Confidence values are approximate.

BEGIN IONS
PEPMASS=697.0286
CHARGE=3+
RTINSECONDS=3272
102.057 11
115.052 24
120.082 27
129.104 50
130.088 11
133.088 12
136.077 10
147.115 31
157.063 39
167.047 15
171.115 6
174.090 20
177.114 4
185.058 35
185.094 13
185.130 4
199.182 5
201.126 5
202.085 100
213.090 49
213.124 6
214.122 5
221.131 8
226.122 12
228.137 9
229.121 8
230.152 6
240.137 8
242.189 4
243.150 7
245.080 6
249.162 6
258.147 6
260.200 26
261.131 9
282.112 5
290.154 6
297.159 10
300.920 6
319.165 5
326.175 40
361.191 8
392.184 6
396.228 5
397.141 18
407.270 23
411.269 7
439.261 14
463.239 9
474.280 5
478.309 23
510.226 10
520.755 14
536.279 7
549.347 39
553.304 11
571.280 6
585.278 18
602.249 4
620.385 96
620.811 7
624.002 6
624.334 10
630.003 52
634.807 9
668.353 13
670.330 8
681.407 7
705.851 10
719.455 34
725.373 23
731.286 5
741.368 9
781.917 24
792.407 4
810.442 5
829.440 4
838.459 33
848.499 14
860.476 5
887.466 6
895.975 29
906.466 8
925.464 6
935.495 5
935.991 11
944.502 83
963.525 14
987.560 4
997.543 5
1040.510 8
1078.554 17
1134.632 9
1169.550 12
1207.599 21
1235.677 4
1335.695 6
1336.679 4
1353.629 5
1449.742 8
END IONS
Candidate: SNPDLLNKEDDEVAAAFLK [99%]
Modifications: none
Formula: C91H145N23O33
Calculated monoisotopic mass: 2088.0375 Da
Share of listed intensity explained: 74%
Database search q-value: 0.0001
Measured neutral mass: 2088.064 Da
Residues the ladder does not order: S1-N2
Labelled peaks:
- 202.09: b2
- 620.39: y6
- 944.50: y17 2+
- 630.00: y17 3+
- 129.10: y1-H2O
- 213.09: int. PD
- 326.18: int. PDL
- 549.35: y5
- 185.06: b2-NH3
- 719.46: y7
- 838.46: y15 2+
- 147.12: y1
- 895.98: y16 2+
- 120.08: Imm-F
- 260.20: y2
- 781.92: y14 2+
- 725.37: y13 2+
- 478.31: y4
- 407.27: y3
- 1207.60: y11
- 174.09: a2
- 397.14: b4-NH3
- 1078.55: y10
- 439.26: int. PDLL
- 848.50: y8
- 963.53: y9
- 668.35: y12 2+
- 185.09: int. PD-CO
- 130.09: y1-NH3
- 935.99: y17-NH3 2+
- 553.30: int. PDLLN
- 102.06: Imm-E
- 510.23: b5-NH3
- 228.14: int. LN
- 229.12: int. DL
- 240.14: int. KE-H2O
- 361.19: int. AAAF
- 1449.74: y13
- 243.15: int. NK
- 681.41: int. PDLLNK
- 1335.70: y12
- 258.15: int. KE
- 230.15: int. KE-CO
- 245.08: int. ED
- 887.47: y16-NH3 2+
- 171.12: int. VA
- 290.15: int. AAF
- 201.13: int. DL-CO
- 214.12: int. AAA
- 935.50: y17-H2O 2+
- 282.11: b3-NH3
- 242.19: y2-H2O

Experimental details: The sample: material: bacterial cells; medium: meat simulation medium; time: exponential growth phase. The digest was prepared with trypsin. For these measurements the instrument was Q Exactive HF-X and fragmentation was done by HCD.